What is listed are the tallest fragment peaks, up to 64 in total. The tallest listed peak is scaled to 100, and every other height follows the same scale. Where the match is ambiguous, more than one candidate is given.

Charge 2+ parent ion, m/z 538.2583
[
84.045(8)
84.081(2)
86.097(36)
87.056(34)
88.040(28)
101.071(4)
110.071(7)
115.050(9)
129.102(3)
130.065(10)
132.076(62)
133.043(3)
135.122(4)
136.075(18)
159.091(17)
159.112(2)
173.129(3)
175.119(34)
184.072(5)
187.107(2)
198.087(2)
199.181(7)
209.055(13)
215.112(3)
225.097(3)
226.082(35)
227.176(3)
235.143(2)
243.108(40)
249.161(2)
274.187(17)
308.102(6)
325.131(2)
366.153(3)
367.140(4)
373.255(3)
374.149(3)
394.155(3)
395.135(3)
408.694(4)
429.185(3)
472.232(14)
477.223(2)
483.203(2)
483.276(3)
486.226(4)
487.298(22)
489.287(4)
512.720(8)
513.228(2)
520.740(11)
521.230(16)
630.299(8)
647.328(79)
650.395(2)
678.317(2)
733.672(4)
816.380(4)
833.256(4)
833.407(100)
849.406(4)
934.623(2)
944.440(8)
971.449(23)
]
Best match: NQWC(+57.02)NVVR [0.99]
Chemical formula: C45H70N16O13S | Theoretical neutral mass: 1074.5029 Da | Precursor error: -0.8 ppm | Backbone bonds with an ion: 6 of 7 | From protein: Bifunctional glutamate/proline--tRNA ligase (EPRS1, P07814) | Organism: Homo sapiens
Peak labels: imm(Q-NH3) = 84.045 | a1 = 87.056 | imm(Q) = 101.071 | imm(C(cam)) = 133.043 | imm(W) = 159.091 | y1 = 175.119 | a2 = 215.112 | b2-H2O = 225.097 | b2-NH3 = 226.082 | b2 = 243.108 | y2 = 274.187 | y3 = 373.255 | int C(+57.02)NV = 374.149 | y6-NH3++ = 408.694 | b3 = 429.185 | y4 = 487.298 | y5-NH3 = 630.299 | y5 = 647.328 | y6-NH3 = 816.380 | y6 = 833.407 | y7-NH3 = 944.440

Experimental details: Biological source: Homo sapiens. The sample: strain: HCA2-hTert; material: primary fibroblasts; genotype: ATG7 knockout; treatment: heavy SILAC labeling (13C6 Arg, 13C6 Lys); time: 2 days of labeling; medium: SILAC MEM with 15% dialyzed FBS; setting: confluent quiescent culture. Fragmentation method: HCD.